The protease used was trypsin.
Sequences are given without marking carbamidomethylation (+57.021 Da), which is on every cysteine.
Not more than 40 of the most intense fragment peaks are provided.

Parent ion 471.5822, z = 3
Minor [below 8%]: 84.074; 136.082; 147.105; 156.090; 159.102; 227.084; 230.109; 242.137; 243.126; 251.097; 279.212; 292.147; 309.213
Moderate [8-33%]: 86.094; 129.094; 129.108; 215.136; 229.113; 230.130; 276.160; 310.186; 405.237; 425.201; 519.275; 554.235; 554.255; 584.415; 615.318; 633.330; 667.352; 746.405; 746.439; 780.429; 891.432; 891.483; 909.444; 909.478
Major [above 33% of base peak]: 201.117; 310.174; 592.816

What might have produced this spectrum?
DIFKEILEDYK
Certainty: almost certain, 99%
Next best: n/a

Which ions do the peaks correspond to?
86.09 Imm-L/I, 310.17 y2+, 425.20 y3+, 519.28 y8++, 554.26 y4+, 592.82 y9++, 615.32 b5-H2O+, 633.33 b5+, 746.41 b6+, 780.43 y6+, 891.43 y7-H2O+, 909.44 y7+

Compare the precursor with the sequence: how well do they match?
Compared with the calculated m/z (471.5818), the error amounts to +0.9 ppm.

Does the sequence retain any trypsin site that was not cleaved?
Count: 1. Location: after K4.